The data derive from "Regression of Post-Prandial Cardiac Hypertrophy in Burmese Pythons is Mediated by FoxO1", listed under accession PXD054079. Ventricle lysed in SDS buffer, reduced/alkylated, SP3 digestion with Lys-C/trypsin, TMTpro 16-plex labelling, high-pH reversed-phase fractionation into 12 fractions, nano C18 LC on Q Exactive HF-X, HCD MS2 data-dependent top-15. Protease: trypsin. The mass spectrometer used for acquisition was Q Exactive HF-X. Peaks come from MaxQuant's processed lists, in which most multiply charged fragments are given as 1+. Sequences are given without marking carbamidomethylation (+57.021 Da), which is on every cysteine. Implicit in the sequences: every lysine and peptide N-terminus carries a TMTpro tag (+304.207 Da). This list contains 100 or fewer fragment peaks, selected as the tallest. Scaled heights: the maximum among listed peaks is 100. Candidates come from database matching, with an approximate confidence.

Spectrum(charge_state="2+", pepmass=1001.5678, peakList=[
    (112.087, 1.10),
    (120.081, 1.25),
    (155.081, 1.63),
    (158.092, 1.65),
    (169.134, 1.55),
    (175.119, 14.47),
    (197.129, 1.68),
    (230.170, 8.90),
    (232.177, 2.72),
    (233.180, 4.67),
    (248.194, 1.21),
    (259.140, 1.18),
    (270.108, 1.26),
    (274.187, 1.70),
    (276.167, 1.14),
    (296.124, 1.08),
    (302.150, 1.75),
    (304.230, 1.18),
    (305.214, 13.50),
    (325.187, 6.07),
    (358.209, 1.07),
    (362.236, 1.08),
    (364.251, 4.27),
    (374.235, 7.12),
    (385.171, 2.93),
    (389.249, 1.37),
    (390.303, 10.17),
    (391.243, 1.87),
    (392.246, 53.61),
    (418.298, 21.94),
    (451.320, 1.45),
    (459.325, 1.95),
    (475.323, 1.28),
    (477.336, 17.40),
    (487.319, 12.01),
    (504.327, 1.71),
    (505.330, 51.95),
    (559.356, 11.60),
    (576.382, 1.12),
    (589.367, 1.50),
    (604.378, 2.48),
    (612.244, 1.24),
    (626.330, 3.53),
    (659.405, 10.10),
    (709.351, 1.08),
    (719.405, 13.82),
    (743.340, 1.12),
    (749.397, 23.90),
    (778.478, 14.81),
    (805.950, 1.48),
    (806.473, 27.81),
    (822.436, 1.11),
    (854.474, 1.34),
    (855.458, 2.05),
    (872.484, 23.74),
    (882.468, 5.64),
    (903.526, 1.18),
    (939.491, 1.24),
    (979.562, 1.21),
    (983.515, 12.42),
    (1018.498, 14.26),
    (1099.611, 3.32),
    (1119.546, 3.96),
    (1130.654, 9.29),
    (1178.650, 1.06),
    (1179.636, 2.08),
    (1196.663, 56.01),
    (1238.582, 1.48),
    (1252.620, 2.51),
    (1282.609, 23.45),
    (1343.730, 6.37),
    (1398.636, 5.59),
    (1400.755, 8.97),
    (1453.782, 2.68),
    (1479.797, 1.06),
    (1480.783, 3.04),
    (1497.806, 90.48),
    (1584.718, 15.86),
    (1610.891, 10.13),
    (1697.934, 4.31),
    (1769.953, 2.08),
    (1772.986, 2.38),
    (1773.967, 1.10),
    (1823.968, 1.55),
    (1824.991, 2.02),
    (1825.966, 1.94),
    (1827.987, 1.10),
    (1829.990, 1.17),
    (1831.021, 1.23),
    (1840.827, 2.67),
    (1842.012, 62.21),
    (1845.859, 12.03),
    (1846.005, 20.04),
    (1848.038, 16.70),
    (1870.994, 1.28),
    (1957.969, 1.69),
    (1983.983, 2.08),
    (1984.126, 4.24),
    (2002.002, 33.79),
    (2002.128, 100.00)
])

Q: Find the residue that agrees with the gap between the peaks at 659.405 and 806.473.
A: Between the peaks lies a gap of 147.068, matching phenylalanine (F), for which the residue mass is 147.068.

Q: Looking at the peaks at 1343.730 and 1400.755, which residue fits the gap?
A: The difference is 57.025, which corresponds to glycine (G), residue mass 57.021.

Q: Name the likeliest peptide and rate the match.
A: SLPGFPVQPSEALTVR 99%

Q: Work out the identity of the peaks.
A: {"175.119": "y1", "274.187": "y2", "559.356": "y5", "872.484": "y8", "1099.611": "y10", "1196.663": "y11", "1343.730": "y12", "1400.755": "y13", "1497.806": "y14", "1610.891": "y15", "805.950": "y15++", "392.246": "b1", "505.330": "b2", "659.405": "b4", "806.473": "b5", "903.526": "b6", "1130.654": "b8", "158.092": "y1-NH3", "358.209": "y3-NH3", "854.474": "y8-H2O", "855.458": "y8-NH3", "983.515": "y9-NH3", "1178.650": "y11-H2O", "1179.636": "y11-NH3", "1479.797": "y14-H2O", "1480.783": "y14-NH3", "487.319": "b2-H2O", "364.251": "a1", "477.336": "a2", "778.478": "a5", "2002.128": "parent", "155.081": "internal PG", "169.134": "internal PV-CO", "197.129": "internal PV", "302.150": "internal PGF", "325.187": "internal PVQ", "385.171": "internal PSEA", "626.330": "internal PGFPVQ", "112.087": "imm. R-NH3", "120.081": "imm. F", "305.214": "cleaved tag"}

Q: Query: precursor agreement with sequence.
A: Taking 1001.5683 as the calculated m/z, the error equals -0.5 ppm.